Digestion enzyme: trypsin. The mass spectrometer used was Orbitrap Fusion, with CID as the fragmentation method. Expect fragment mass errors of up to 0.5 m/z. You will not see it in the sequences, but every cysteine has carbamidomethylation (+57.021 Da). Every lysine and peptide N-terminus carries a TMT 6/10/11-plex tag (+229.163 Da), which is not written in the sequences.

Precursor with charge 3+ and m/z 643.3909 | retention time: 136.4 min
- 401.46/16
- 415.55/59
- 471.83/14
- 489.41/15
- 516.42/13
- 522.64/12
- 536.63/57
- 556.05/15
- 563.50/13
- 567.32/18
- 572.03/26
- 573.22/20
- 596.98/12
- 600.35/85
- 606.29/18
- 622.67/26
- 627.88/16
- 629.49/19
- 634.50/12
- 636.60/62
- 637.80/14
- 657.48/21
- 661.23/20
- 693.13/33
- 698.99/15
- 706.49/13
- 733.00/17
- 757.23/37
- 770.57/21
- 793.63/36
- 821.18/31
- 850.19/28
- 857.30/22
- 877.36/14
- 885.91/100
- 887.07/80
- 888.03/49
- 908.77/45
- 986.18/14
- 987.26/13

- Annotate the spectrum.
  y5 = 657.48; y7 = 857.30; y11++ = 793.63; b3++ = 415.55; b4++ = 471.83; b5++ = 536.63; b6++ = 572.03; b7++ = 636.60; b8++ = 693.13; b9++ = 757.23; b10++ = 821.18

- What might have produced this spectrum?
  * IKELEAEIQQLR	0.99

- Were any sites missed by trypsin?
  The sequence shows 1: after K2.

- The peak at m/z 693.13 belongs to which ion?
  Assignment for m/z 693.13: b8++, i.e. the first 8 residues (IKELEAEI), charge 2+.

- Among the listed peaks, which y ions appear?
  y5, y7 and y11.

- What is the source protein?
  Protein diaphanous homolog 2 (DIAPH2, O60879), residues 525 to 536.